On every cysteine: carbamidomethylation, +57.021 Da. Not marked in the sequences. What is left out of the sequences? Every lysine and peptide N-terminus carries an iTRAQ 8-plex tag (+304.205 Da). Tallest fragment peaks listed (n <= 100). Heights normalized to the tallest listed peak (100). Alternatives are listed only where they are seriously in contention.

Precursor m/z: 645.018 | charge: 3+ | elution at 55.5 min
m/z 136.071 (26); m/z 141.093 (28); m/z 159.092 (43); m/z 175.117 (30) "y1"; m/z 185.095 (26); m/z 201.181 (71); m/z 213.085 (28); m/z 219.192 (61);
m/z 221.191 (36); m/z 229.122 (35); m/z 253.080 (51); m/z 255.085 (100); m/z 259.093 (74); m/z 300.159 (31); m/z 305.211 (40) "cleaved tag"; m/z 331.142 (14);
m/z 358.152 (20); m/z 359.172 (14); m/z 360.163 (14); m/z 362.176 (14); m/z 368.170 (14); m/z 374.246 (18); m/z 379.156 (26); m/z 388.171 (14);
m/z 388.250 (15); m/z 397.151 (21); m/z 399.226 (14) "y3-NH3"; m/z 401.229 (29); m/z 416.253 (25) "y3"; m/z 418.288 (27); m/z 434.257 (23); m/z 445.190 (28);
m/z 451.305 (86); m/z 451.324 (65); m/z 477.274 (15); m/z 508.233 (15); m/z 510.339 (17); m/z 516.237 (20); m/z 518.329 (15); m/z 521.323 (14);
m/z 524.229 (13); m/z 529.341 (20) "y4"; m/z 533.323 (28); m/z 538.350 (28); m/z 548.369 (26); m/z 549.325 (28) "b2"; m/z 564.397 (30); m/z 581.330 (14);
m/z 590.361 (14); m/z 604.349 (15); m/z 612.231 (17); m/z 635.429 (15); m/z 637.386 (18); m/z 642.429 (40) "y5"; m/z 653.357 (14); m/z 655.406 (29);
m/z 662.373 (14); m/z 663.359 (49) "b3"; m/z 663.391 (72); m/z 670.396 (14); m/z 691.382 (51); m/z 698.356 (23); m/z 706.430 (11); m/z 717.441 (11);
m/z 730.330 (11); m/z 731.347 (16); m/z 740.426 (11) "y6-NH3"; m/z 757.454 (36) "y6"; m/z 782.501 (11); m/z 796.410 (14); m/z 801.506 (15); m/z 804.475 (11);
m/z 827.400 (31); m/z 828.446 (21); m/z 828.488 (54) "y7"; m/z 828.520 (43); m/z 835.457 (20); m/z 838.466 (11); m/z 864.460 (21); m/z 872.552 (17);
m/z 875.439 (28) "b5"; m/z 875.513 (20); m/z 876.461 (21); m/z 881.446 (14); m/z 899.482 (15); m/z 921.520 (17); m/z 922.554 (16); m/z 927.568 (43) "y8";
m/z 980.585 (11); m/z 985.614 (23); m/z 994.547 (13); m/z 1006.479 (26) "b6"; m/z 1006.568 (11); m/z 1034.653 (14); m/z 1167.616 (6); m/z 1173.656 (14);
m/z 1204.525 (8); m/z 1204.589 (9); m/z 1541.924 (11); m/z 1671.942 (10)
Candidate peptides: {"PFNPDMVADLIQLR": "good, 90%"}
Modified residues: only the fixed ones; Formula: C80[13C]7H141N22[15N]O24S; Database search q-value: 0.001; Protein: Armadillo-like repeats domain-containing protein (Ahy_A08g040696, A0A445BZZ7); Protein positions: 200-213; Taxon: Arachis hypogaea; Residues the ladder does not order: P1-F2, P4-D5, Q12-L13

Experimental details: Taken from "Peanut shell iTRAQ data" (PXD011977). The biological material was derived from Arachis hypogaea. Sample conditions: run type: fraction series; material: shell; extract: high-pH reversed-phase peptide fraction; itraq channels: mixed treatment conditions. Enzymatic digestion was performed using trypsin. Spectra were acquired on TripleTOF 5600.